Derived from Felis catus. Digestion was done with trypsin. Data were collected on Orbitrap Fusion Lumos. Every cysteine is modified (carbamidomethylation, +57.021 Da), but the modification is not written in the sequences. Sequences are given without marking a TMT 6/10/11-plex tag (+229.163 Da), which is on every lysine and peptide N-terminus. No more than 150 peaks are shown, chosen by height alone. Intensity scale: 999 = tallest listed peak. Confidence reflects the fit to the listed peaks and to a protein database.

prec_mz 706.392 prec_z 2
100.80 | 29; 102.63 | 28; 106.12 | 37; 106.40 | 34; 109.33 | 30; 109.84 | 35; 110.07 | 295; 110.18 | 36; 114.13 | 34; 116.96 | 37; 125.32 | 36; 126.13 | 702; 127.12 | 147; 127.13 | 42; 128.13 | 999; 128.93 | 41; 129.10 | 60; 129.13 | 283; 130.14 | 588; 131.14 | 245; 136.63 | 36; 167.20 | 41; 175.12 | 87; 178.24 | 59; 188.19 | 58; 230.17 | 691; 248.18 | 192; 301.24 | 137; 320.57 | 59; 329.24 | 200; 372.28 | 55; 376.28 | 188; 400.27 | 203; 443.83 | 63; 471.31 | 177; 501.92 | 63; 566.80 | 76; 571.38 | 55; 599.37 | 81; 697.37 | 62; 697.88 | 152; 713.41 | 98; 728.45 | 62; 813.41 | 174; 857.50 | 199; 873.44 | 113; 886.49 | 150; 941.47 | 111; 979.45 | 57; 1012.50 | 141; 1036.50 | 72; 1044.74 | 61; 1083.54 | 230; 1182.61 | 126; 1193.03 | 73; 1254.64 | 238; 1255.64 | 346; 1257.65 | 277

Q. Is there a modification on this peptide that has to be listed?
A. Nope.

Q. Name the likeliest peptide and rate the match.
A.
  VAAQNCYK	0.99

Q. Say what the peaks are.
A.
| m/z | ion |
|---|---|
| 126.13 | reporter |
| 127.12 | reporter |
| 127.13 | reporter |
| 128.13 | reporter |
| 129.13 | reporter |
| 130.14 | reporter |
| 131.14 | reporter |
| 230.17 | whole tag |
| 301.24 | a1+ |
| 329.24 | b1+ |
| 372.28 | a2+ |
| 376.28 | y1+ |
| 400.27 | b2+ |
| 471.31 | b3+ |
| 571.38 | a4+ |
| 599.37 | b4+ |
| 697.88 | p-NH3++ |
| 713.41 | b5+ |
| 813.41 | y4+ |
| 873.44 | b6+ |
| 941.47 | y5+ |
| 1012.50 | y6+ |
| 1036.50 | b7+ |
| 1083.54 | y7+ |

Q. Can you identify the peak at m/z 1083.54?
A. What appears at m/z 1083.54 is y7+, namely the last 7 residues (AAQNCYK), charge 1+.

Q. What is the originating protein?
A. Triosephosphate isomerase (USP5, A0ABI7XRR2), residues 903 to 910.

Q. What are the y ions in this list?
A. y1, y4, y5, y6 and y7.

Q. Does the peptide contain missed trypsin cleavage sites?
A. Zero.